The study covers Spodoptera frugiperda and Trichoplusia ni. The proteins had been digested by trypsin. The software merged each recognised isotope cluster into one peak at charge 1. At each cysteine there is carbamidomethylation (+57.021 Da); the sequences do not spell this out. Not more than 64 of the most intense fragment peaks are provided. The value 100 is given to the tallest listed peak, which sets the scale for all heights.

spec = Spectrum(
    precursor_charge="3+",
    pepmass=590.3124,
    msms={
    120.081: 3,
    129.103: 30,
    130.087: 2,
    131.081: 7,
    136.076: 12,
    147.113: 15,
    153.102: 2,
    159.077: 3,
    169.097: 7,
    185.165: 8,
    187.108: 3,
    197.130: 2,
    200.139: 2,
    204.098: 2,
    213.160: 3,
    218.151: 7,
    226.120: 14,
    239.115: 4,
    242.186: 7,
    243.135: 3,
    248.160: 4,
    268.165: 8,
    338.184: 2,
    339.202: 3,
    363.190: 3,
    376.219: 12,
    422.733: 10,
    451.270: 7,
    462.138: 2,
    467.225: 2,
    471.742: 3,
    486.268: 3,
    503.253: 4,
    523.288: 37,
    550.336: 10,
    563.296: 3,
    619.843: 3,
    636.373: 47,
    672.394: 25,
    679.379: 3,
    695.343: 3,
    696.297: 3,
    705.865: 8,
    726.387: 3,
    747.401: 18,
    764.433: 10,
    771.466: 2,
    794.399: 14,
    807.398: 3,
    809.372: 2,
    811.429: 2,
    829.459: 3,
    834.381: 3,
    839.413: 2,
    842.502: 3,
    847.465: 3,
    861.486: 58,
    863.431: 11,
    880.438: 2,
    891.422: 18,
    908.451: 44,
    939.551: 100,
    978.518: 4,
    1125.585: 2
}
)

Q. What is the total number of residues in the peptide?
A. Number of residues: 16.

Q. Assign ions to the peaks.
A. 120.081 (imm. F), 129.103 (y1-H2O), 130.087 (y1-NH3), 131.081 (GT-CO internal), 147.113 (y1), 159.077 (GT internal), 185.165 (a2), 200.139 (y2-H2O), 213.160 (b2), 218.151 (y2), 226.120 (PQ internal), 239.115 (TH internal), 338.184 (THV internal), 339.202 (PQL internal), 376.219 (y4), 422.733 (y8-NH3(2+)), 451.270 (b4), 467.225 (THVE internal), 503.253 (b9(2+)), 523.288 (y5), 550.336 (b5), 636.373 (y6), 679.379 (b6), 747.401 (y7-NH3), 764.433 (y7), 794.399 (b7), 861.486 (y8), 891.422 (b8-NH3), 908.451 (b8)

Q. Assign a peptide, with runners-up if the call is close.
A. VLTHVEDNPQLFGTAK
Assignment confidence: 99%
Could also be: nothing close

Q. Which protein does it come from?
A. tRNA (guanine(26)-N(2))-dimethyltransferase (LOC113493799, A0A7E5VH22, Trichoplusia ni), residues 362 to 377.

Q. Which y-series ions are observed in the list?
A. y1, y2, y4, y5, y6, y7 and y8.

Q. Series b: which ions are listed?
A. b2, b4, b5, b6, b7, b8 and b9.